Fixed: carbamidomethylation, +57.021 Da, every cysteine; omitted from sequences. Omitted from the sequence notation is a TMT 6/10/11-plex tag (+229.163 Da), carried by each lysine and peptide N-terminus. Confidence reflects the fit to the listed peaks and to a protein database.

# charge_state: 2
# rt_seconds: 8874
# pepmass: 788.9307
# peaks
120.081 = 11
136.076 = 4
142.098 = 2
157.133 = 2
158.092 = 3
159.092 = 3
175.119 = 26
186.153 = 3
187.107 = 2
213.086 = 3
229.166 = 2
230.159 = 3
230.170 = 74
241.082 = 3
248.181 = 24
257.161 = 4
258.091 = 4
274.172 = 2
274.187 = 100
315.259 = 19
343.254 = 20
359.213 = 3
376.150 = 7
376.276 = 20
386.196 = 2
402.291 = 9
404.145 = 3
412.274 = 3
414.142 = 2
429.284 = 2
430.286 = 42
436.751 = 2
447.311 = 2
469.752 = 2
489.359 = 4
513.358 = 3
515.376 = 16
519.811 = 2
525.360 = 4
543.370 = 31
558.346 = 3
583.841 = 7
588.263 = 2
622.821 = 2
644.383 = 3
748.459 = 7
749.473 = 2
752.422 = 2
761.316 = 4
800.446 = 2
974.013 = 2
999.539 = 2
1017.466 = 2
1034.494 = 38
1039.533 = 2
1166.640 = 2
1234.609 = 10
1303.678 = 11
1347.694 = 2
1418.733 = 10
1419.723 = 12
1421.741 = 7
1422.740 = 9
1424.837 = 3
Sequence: LSIPCSSITDVR
Estimated confidence: 99%
Formula: C64[13C]4H118N17[15N]O22S | Theoretical neutral mass: 1575.8493 Da | Error: -1.6 ppm | Intensity explained: 67% | Backbone bonds with an ion: 6 of 11 | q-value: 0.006 | From protein: SH2B adapter protein 1 (SH2B1, Q9NRF2) | Location: 319-330 | Observed mass: 1575.847 Da
Assignments:
274.187,y2
230.170,tag ion
430.286,b2
1034.494,y9
543.370,b3
175.119,y1
343.254,b1
315.259,a1
515.376,a3
1303.678,b10
1234.609,y11
402.291,a2
525.360,b3-H2O
258.091,internal-PC
257.161,y2-NH3
412.274,b2-H2O
158.092,y1-NH3
1017.466,y9-NH3
800.446,b5

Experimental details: Sample from Homo sapiens. Proteolysis: trypsin. Spectra from Q Exactive, fragmentation method HCD.